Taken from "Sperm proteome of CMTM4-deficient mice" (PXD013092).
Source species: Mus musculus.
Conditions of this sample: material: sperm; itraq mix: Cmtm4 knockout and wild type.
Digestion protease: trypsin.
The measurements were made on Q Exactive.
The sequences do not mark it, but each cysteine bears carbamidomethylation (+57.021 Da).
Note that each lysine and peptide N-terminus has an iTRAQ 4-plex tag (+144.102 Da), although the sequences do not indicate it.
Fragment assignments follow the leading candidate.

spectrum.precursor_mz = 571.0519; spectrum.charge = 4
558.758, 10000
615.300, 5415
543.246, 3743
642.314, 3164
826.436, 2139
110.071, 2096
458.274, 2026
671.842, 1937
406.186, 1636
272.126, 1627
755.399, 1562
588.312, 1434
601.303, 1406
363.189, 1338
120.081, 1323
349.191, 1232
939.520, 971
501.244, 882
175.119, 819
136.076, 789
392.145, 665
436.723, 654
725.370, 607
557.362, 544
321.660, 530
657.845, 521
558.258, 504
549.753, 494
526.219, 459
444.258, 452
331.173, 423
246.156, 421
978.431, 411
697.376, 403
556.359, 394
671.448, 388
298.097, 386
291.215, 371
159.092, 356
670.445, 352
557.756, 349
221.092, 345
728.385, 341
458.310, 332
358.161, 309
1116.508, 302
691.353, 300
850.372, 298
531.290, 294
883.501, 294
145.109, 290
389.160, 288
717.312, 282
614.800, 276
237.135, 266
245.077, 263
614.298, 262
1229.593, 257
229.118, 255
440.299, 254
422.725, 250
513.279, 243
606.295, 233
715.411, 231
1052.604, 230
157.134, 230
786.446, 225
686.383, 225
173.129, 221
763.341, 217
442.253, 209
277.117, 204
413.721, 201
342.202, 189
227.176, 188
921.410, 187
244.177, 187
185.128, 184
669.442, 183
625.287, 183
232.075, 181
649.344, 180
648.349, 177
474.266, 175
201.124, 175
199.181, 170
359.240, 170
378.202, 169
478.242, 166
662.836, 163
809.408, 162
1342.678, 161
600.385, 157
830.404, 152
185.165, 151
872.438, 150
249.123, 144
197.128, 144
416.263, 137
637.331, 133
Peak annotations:
110.071  H immonium
120.081  F immonium
145.109  intact tag
157.134  internal LA-CO
173.129  internal LS-CO
175.119  y1+
185.128  internal LA
199.181  internal LL-CO
201.124  internal LS
227.176  internal LL
229.118  internal DL
232.075  internal CA
237.135  internal VH
245.077  internal ED
246.156  y2+
249.123  internal FE-CO
272.126  y4++
277.117  internal FE
298.097  internal HC
321.660  y5++
331.173  b2+
342.202  internal DLL
358.161  internal EDL
363.189  b6++
378.202  y6++
389.160  y3-NH3+
392.145  internal FED
406.186  y3+
413.721  y7++
416.263  a3+
436.723  b7++
444.258  b3+
501.244  b8++
513.279  b4-H2O+
526.219  y4-NH3+
531.290  b4+
543.246  y4+
549.753  b9-H2O++
558.758  b9++
588.312  b5+
606.295  b10-H2O++
615.300  b10++
625.287  y5-NH3+
642.314  y5+
662.836  b11-H2O++
671.842  b11++
697.376  a6+
725.370  b6+
728.385  b12++
755.399  y6+
809.408  y7-NH3+
826.436  y7+
872.438  b7+
939.520  y8+
1052.604  y9+
1116.508  b9+
1229.593  b10+
1342.678  b11+
Rank 1: GELSGHFEDLLLAIVHCAR
Match probability: 99%
Elemental formula: C98[13C]3H161N28[15N]O29S
Error: -1.0 ppm
Intensity explained: 77%
Taxon: Mus musculus
Measured neutral mass: 2280.178 Da
Stretches of unproven order: G1-E2